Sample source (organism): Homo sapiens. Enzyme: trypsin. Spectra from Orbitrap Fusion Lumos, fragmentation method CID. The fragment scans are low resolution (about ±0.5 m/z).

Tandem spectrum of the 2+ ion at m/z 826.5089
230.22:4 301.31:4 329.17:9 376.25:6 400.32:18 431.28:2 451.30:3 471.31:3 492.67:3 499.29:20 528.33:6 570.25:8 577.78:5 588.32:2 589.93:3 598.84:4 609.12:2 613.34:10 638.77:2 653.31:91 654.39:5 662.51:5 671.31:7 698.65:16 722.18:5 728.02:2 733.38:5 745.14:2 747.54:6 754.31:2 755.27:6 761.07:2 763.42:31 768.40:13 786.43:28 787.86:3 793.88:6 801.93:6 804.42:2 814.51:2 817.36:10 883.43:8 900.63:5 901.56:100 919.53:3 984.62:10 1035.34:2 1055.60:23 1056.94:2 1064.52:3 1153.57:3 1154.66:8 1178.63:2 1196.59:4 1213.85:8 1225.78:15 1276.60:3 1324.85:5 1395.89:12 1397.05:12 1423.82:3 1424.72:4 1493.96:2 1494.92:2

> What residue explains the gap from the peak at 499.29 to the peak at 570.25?
Difference 70.96, in line with alanine (A) (residue mass 71.04).

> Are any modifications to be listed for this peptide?
Yes, a TMT 6/10/11-plex tag on the N-terminus, phosphorylation on T5, a TMT 6/10/11-plex tag on K8 and a TMT 6/10/11-plex tag on K9.

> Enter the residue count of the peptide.
It has 9 residues.

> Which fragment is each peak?
376.25 y1, 804.42 y3, 901.56 y4, 451.30 y4^2, 1153.57 y6, 662.51 y8^2, 329.17 b1, 400.32 b2, 499.29 b3, 570.25 b4, 919.53 b7, 1276.60 b8, 786.43 y3-18, 984.62 y5-98, 1064.52 y5-18, 1055.60 y6-98, 528.33 y6-98^2, 1154.66 y7-98, 1225.78 y8-98, 613.34 y8-98^2, 653.31 b5-98, 1178.63 b8-98, 589.93 b8-98^2, 301.31 a1, 471.31 a3, 817.36 precursor-18^2, 654.39 b5-98 M+1

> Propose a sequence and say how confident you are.
(tmt)-VAVAT(ph)PAK(tmt)K(tmt) - very high, 99%

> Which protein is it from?
Nucleolin (NCL, P19338), residues 72 to 80.

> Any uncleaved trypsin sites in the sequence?
1 missed, following K8.

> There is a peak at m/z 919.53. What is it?
The annotation at m/z 919.53 is b7, which stands for the first 7 residues (VAVATPA), charge 1+.